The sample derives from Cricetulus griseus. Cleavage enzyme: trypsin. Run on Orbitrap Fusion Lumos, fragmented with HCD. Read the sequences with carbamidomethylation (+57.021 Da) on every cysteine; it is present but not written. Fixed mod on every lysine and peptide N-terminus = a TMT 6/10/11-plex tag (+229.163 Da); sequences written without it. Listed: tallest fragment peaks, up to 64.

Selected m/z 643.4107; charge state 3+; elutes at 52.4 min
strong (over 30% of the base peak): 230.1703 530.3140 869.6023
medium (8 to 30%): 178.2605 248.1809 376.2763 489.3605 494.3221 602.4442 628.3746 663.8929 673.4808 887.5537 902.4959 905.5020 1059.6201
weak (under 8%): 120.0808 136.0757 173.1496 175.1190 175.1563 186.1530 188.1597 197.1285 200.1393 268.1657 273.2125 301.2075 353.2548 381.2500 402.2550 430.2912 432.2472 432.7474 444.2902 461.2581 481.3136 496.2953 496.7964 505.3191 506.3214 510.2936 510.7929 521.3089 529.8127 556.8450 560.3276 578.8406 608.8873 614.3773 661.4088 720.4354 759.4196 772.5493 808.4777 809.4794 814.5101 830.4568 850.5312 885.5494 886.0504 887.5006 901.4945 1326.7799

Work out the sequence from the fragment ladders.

A precursor at m/z 643.4107 with charge 3+ means a neutral mass of 1927.210 Da.

With water plus a proton (19.018) as the starting point, the y ladder from the C-terminus reads:
y1 376.2763: +357.2585 = K(+229.16)
y2 489.3605: +113.0842 = L/I
y3 602.4442: +113.0837 = L/I
y4 673.4808: +71.0366 = A
y5 772.5493: +99.0685 = V
y6 869.6023: +97.0530 = P
Last y -> MH+ (whole peptide): 1058.62 = a gap (residues unknown)

b ladder, read from the N-terminal end, beginning with a proton (1.007):
b1 301.2075: +300.2002 = A with the terminal +229.16
b2 402.2550: +101.0475 = T
b3 530.3140: +128.0590 = Q
b ion 1059.6201: +529.3061 = a gap (residues unknown)
b ion 1326.7799: +267.1598 = a gap (residues unknown)
Going from the last b ion to the whole peptide (MH+ minus water): 583.43 = a gap (residues unknown)

Putting the steps together: ATQ[529.3061 Da]PVALLK. This is not a full sequence. Mass does not tell L from I, so L stands for either.

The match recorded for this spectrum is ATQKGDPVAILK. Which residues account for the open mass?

K(tmt)GD accounts for the 529.3061 gap (calc. 529.306).
Its calculated mass is 1927.207 Da, and the precursor gives 1927.210.

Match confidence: near certain, 99%
Fragment annotation:
PV internal	197.1285
cleaved tag	230.1703
PVA internal	268.1657
a1	273.2125
b1	301.2075
y1	376.2763
PVAI internal	381.2500
b2	402.2550
b4^2	444.2902
y2	489.3605
b6-H2O^2	521.3089
b3	530.3140
b7^2	578.8406
y3	602.4442
b8^2	628.3746
b9^2	663.8929
y4	673.4808
b10^2	720.4354
y5	772.5493
y11^2	814.5101
y6	869.6023
b6	1059.6201
b9	1326.7799